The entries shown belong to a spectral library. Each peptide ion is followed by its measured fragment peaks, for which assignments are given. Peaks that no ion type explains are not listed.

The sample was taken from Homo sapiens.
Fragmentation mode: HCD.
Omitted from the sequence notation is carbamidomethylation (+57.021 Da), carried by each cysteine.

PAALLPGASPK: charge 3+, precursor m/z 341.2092
129.10	12	y1-H2O+
130.09	4	y1-NH3+
141.10	9	a2+
147.11	9	y1+
155.08	6	internal PG
157.10	1	y3-H2O++
157.13	1	internal AL-CO
169.10	33	b2+
185.09	2	internal SP
185.13	1	internal AL
211.15	2	internal LP
212.14	2	a3+
216.10	1	internal GAS
226.12	5	internal PGA
226.16	11	y2-H2O+
227.14	1	y2-NH3+
240.14	100	b3+
244.17	42	y2+
256.17	2	internal AAL
269.65	2	y6-H2O++
278.66	55	y6++
313.15	18	internal PGAS
313.19	2	y3-H2O+
325.23	43	a4+
331.20	13	y3+
353.22	57	b4+
384.23	5	y4-H2O+
402.24	5	y4+
410.21	4	internal PGASP
438.31	9	a5+
441.25	5	y5-H2O+
459.26	52	y5+
466.31	7	b5+
538.30	7	y6-H2O+
556.31	45	y6+
Estimated confidence: 0.99

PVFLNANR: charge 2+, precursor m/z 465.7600
120.08	8	imm(F)
158.09	3	y1-NH3+
169.13	69	a2+
175.12	11	y1+
186.09	1	internal NA
197.13	27	b2+
219.15	1	internal VF-CO
247.14	1	internal VF
272.14	4	y2-NH3+
343.17	1	y3-NH3+
344.20	8	b3+
360.20	4	y3+
375.20	3	internal FLN
457.22	5	y4-NH3+
474.24	19	y4+
570.30	3	y5-NH3+
587.33	24	y5+
717.37	6	y6-NH3+
734.40	100	y6+
816.45	1	y7-NH3+
833.47	19	y7+
Estimated confidence: 0.90

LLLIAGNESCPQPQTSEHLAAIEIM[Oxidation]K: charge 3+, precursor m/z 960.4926
199.18	50	a2+
226.12	19	internal PQ
227.17	100	b2+
230.15	2	y2-CH4SO+
243.11	2	internal AGN
244.09	3	internal NE
294.15	14	y2+
298.21	23	internal LIA
340.26	74	b3+
355.23	5	internal LIAG
372.15	3	internal AGNE
386.15	4	internal CPQ
407.23	11	y3+
411.29	29	internal LLIA
425.35	10	a4+
453.34	10	b4+
472.27	8	y4-CH4SO+
496.39	3	a5+
524.38	5	b5+
536.27	17	y4+
649.35	4	y5+
656.40	3	y6-CH4SO+
720.39	9	y6+
791.43	11	y7+
792.41	46	y14++
824.48	3	b8+
872.96	4	y16-CH4SO++
904.96	44	y16++
976.46	4	y17-NH3++
984.98	14	y17++
1028.50	14	y18++
1041.58	4	y9+
1084.51	3	y19-NH3++
1146.55	4	y21-CH4SO++
1147.05	8	y21-CH4SO++ isotope
1178.55	25	y21++
1205.06	3	y22-H2O++
1205.56	5	y22-NH3++
1214.07	30	y22++
1257.63	4	y11+
1358.70	4	y12+
1566.79	4	y14-NH3+
1583.81	27	y14+
1808.92	12	y16+
Estimated confidence: 0.99

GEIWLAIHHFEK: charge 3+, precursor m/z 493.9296
110.07	41	imm(H)
120.08	40	imm(F)
129.10	50	y1-H2O+
130.09	32	y1-NH3+
147.11	38	y1+
159.08	100	a2+
159.09	59	imm(W)
187.07	57	b2+
258.14	10	y2-H2O+
276.15	4	y2+
322.19	4	internal AIH
349.17	5	y5++
371.21	9	internal WLA
413.25	6	internal IWL
423.22	8	y3+
441.23	20	y7++
459.24	4	internal AIHH
497.78	36	y8++
560.28	21	y4+
582.30	13	y9-NH3++
590.82	29	y9++
591.32	29	y9++ isotope
647.36	13	y10++
697.34	24	y5+
810.42	12	y6+
881.46	47	y7+
994.54	30	y8+
Estimated confidence: 0.99